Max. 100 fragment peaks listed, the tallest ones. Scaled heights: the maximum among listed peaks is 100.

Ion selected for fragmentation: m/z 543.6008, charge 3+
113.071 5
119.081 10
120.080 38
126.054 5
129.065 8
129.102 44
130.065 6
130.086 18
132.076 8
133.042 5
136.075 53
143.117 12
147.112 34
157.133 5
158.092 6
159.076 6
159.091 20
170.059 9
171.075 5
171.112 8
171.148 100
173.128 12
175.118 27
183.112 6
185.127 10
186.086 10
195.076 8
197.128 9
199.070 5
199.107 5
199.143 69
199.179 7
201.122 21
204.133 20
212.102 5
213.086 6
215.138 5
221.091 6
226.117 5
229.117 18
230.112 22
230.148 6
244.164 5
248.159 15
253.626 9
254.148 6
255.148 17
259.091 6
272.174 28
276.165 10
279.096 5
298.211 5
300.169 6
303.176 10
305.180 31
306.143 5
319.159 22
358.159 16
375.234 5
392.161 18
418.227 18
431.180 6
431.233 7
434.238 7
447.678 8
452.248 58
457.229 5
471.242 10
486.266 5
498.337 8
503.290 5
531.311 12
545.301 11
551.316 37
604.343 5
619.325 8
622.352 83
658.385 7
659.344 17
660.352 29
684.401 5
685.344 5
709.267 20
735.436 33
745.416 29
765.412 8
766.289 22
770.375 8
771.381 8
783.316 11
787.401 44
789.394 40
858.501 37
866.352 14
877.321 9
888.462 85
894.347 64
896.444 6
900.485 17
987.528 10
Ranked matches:
1) NC[Carbamidomethyl]RYDGQIAVFGTK 99%
Mods: carbamidomethylation on C2; Formula: C70H109N21O22S; Calculated monoisotopic mass: 1627.7777 Da; Mass error: +1.8 ppm; Share of listed intensity explained: 36%; Taxon: Sparus aurata; Residues whose order the peaks leave open: N1-R3, Y4-D5
Assignments: 120.08: immonium F, 129.10: y1-H2O, 130.09: y1-NH3, 133.04: immonium C(cam), 136.08: immonium Y, 147.11: y1, 230.15: y2-H2O, 248.16: y2, 305.18: y3, 306.14: int(FGT), 431.18: b3, 434.24: y4-H2O, 447.68: b7++, 452.25: y4, 551.32: y5, 604.34: y6-H2O, 622.35: y6, 709.27: b5, 735.44: y7, 766.29: b6, 866.35: a7, 877.32: b7-NH3, 894.35: b7

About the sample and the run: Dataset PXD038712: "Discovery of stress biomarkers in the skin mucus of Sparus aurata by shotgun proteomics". Organism(s): Sparus aurata. The proteins had been digested by trypsin. Measured on Q Exactive.